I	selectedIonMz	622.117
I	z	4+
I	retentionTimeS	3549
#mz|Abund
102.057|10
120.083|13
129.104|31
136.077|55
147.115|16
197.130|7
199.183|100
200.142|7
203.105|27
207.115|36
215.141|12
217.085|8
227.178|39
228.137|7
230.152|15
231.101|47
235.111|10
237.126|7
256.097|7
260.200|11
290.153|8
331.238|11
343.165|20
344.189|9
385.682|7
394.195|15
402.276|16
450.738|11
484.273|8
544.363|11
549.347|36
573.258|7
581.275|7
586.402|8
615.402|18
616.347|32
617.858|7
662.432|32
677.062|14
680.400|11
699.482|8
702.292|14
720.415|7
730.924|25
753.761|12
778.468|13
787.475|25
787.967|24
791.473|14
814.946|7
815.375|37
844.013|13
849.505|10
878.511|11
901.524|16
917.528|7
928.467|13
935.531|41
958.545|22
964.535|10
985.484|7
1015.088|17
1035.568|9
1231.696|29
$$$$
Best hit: LLTELNDIITKPVADAYAQLRK
Chance of being right: 0.99
Other possibilities: none
Molecular formula: C112H189N29O34; Theoretical neutral mass: 2484.3952 Da; Explained intensity: 61%; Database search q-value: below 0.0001; Residues the ladder does not order: T3-E4, P12-V13, Q19-R21
What each peak is:
- a2, 199.183
- Y immonium, 136.077
- int(TE), 231.101
- b2, 227.178
- y11^2, 616.347
- y1-H2O, 129.104
- y11, 1231.696
- int(TE-CO), 203.105
- y13^2, 730.924
- y14^2, 787.475
- y17^2, 958.545
- int(LND), 343.165
- y5, 615.402
- y18^2, 1015.088
- y1, 147.115
- y16^2, 901.524
- int(TK), 230.152
- y18^3, 677.062
- y6, 778.468
- y15^2, 844.013
- y20^3, 753.761
- int(LT), 215.141
- y12^2, 680.400
- y4, 544.363
- y7, 849.505
- E immonium, 102.057
- y8, 964.535
- y9, 1035.568
- int(LTE), 344.189
- y3-NH3^2, 200.142
- int(LN), 228.137
- int(PV), 197.130
- precursor-NH3^4, 617.858
Further peaks fit a co-eluting peptide: AYTNHDLLGSELFAALK [z=3] - b2 235.111, y2 260.200, y3 331.238, y4 402.276, y5 549.347, y6 662.432, b6 702.292, y7 791.473, b7 815.375, y8 878.511, b8 928.467, y9 935.531, b9 985.484

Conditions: Conditions of this sample: material: bacterial cells; medium: meat simulation medium; time: exponential growth phase. The digesting enzyme was trypsin. The fragmentation method was HCD, and the measurements were made on Q Exactive HF-X.